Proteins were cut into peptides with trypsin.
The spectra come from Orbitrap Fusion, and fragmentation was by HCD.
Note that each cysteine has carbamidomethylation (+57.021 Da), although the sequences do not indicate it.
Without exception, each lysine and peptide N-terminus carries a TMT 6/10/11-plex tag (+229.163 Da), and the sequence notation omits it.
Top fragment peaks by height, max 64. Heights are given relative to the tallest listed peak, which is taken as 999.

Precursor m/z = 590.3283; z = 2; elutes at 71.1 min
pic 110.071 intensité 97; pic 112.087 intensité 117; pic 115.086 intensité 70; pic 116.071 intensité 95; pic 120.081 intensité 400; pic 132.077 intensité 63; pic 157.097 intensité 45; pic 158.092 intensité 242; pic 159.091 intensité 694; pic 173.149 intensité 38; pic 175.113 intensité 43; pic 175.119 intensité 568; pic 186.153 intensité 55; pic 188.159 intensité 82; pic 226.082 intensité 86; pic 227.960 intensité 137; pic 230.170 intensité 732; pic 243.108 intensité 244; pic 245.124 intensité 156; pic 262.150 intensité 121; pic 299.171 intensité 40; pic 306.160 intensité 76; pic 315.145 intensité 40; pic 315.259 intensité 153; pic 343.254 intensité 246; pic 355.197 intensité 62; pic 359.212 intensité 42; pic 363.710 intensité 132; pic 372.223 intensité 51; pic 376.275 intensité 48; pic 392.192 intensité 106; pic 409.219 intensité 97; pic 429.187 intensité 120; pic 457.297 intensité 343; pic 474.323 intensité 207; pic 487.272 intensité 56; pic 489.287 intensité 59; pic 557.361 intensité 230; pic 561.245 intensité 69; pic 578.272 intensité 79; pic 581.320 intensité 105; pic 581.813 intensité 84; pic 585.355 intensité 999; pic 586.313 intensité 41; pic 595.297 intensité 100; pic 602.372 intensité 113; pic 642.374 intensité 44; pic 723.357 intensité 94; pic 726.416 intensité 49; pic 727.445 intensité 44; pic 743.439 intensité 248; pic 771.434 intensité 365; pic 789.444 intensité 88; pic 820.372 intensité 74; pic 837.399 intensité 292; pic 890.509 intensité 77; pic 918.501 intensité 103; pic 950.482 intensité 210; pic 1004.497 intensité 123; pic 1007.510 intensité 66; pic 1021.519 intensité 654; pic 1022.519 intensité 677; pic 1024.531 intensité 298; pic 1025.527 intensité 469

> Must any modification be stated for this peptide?
No.

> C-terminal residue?
Arginine, symbol R.

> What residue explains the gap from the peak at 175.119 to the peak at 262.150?
Gap of 87.031 observed, consistent with residue mass 87.032 for serine (S).

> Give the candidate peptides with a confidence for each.
  LNQWFSR | 0.99

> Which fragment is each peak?
ion	m/z
Imm-R-NH3	112.087
Imm-F	120.081
y1-NH3	158.092
Imm-W	159.091
y1	175.119
whole tag	230.170
internal NQ	243.108
y2-NH3	245.124
y2	262.150
internal QW	315.145
a1	315.259
b1	343.254
y3-NH3	392.192
y3	409.219
internal NQW	429.187
b2	457.297
a3	557.361
y4-NH3	578.272
prec-H2O^2+	581.320
prec-NH3^2+	581.813
b3	585.355
y4	595.297
y5	723.357
a4	743.439
b4	771.434
y6-NH3	820.372
y6	837.399
a5	890.509
b5	918.501

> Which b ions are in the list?
b1, b2, b3, b4 and b5.

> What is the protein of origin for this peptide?
Jabba, isoform C (Jabba, B7YZK5), residues 163 to 169 (other genes whose proteins hold it: 1).